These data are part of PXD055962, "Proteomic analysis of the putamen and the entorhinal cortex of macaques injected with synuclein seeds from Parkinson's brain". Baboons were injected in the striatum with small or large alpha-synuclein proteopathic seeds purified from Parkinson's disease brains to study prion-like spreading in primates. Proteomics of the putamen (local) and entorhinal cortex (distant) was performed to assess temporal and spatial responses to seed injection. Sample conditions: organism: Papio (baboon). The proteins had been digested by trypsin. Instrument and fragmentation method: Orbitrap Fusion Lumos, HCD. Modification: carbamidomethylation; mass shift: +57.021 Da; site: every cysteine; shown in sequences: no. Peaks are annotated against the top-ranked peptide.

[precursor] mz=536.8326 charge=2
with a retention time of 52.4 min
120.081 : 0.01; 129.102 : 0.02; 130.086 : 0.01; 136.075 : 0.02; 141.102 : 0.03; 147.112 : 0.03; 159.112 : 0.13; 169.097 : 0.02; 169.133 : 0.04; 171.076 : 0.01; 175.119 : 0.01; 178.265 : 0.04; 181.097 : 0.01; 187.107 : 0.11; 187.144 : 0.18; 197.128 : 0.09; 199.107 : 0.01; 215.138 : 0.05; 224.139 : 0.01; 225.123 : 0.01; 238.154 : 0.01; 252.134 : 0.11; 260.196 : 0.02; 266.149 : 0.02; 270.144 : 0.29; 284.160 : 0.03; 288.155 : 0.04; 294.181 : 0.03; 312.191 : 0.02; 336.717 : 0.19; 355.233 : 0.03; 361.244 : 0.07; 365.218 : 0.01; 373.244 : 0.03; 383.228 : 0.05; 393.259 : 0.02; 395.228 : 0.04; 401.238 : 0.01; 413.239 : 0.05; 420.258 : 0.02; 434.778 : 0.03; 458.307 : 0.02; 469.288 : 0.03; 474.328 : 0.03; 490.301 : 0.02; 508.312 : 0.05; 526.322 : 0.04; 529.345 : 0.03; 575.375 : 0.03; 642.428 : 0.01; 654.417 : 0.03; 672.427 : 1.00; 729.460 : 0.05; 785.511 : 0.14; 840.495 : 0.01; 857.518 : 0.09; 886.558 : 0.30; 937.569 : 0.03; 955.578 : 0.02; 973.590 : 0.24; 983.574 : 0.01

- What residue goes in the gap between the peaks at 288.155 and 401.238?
  The interval measures 113.083 and matches leucine or isoleucine (L/I), residue mass 113.084.

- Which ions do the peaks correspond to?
  y_1 +K: 147.112
y_2 +L: 260.196
y_3 +T: 361.244
y_4 +I: 474.328
y_5 +T: 575.375
y_6 +P: 672.427
y_6(2+): 336.717
y_7 +L: 785.511
y_7(2+): 393.259
y_8 +T: 886.558
y_9 +S: 973.590
b_2 +VS: 187.107
b_3 +T: 288.155
b_4 +L: 401.238
y_1-18: 129.102
y_1-17: 130.086
y_6-18: 654.417
y_8-18(2+): 434.778
y_9-18: 955.578
b_2-18: 169.097
b_3-18: 270.144
b_4-18: 383.228
a_2: 159.112
a_4: 373.244
int. PT-18: 181.097
int. TL-28: 187.144
int. TL-18: 197.128
int. PT: 199.107
int. TL: 215.138
int. TLP-18: 294.181
int. TLP: 312.191
int. TLPT: 413.239
int. PTITL: 526.322

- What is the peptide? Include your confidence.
  VSTLPTITLK
Chance of being right: 99%
Competing matches: none